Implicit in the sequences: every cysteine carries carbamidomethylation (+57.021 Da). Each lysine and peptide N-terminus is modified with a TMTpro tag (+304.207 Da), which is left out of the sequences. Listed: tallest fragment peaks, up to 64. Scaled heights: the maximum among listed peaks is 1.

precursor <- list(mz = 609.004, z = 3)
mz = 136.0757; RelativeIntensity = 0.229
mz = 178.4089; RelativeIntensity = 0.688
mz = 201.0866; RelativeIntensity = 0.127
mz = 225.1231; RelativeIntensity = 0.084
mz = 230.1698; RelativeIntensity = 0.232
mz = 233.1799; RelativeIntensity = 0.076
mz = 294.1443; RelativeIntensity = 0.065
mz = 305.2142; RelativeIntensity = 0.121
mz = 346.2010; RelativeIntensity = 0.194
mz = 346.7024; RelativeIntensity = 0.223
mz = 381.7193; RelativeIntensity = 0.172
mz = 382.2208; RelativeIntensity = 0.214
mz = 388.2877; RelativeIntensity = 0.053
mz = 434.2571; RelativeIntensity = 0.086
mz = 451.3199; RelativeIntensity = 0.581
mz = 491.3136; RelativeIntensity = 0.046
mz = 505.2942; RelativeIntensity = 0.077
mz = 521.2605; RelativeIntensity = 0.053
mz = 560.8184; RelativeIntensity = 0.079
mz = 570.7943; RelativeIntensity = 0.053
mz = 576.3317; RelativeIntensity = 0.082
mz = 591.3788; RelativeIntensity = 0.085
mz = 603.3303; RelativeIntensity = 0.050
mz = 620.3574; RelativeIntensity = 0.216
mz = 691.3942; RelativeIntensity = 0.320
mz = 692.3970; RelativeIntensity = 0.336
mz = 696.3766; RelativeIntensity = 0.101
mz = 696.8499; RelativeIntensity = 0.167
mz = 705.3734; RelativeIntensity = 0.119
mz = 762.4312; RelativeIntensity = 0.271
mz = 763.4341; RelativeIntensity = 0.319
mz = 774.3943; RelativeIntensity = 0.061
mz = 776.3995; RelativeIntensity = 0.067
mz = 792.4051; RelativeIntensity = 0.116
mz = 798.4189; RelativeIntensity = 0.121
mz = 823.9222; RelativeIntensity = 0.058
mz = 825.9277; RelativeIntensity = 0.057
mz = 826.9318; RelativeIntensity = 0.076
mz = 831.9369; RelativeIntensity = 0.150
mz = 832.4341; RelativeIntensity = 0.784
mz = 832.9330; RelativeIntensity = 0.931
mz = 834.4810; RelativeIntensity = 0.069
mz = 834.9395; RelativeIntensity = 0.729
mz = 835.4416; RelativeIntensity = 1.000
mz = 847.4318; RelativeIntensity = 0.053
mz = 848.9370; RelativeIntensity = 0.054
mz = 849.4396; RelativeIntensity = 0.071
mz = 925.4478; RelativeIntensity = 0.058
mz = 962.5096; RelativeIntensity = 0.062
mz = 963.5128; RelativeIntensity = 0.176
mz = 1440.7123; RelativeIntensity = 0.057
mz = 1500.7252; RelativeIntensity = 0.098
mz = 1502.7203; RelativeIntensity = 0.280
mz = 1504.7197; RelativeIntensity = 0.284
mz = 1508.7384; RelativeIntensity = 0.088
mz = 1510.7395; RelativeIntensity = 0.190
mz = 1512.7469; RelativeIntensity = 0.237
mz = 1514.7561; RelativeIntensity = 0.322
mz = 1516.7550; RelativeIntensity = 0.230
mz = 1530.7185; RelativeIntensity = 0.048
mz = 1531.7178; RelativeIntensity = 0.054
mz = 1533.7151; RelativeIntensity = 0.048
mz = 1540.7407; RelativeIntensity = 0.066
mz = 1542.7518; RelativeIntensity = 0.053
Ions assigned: no ion series assigned
Top hit: no peptide assigned
Precursor neutral mass: 1823.990 Da

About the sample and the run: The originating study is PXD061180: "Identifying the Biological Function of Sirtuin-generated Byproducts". Origin (species): Homo sapiens. Conditions of this sample: strain: HCT116; material: cell lysate; extract: soluble fraction after 48-58 °C heat gradient; multiplexed treatments: water control, O-acetyl-ADP-ribose, ADP-ribose, nicotinamide, NAD, AMP (1 mM each). The protease here was trypsin. The instrument was Orbitrap Fusion Lumos, and the fragmentation method was HCD.